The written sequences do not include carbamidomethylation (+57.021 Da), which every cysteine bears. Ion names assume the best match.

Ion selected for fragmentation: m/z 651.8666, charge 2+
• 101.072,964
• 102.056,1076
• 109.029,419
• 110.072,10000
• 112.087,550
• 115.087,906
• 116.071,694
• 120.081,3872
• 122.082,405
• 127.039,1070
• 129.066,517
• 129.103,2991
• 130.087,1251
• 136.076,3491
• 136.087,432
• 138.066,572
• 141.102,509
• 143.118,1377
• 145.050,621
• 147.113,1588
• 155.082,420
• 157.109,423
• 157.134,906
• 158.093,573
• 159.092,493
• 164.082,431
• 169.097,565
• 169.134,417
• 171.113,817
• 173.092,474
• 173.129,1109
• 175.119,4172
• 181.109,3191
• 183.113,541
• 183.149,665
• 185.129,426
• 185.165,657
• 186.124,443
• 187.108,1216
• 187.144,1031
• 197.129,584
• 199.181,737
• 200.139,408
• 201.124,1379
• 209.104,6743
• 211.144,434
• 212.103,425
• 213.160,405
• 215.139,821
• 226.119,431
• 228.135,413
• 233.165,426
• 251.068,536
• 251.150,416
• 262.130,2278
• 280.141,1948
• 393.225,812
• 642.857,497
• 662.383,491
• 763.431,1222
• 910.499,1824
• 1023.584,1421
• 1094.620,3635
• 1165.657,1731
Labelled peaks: 175.12 y1 | 662.38 y6 | 763.43 y7 | 910.50 y8 | 1023.58 y9 | 1094.62 y10 | 1165.66 y11 | 209.10 b2 | 280.14 b3 | 393.23 b4 | 157.11 y1-18 | 158.09 y1-17 | 262.13 b3-18 | 181.11 a2 | 642.86 precursor-18^2 | 157.13 internal AL-28 | 173.13 internal TV-28 | 183.11 internal TV-18 | 185.13 internal AL | 185.17 internal VL-28 | 201.12 internal TV | 213.16 internal VL | 110.07 immonium H | 112.09 immonium R-17 | 120.08 immonium F
Sequence: HAALFTSTVLSR
Confidence in the match: firm
Other candidates: nothing close
Modifications: none
Molecular formula: C58H95N17O17
Theoretical neutral mass: 1301.7092 Da
Matched intensity: 62%
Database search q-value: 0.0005
Species: Triticum aestivum

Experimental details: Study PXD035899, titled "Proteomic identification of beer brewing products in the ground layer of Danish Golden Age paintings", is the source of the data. Palaeoproteomic analysis of the ground layer of canvas paintings from the Danish Golden Age, to identify the protein-based materials used. Samples from ten paintings were digested and measured by LC-MS/MS alongside laboratory blanks, and the data were also processed with a metabolomics workflow. Experimental condition: material: painting ground layer (canvas). The peptides come from proteins digested with trypsin. Mass spectrometer: Q Exactive HF. Fragmentation method: HCD.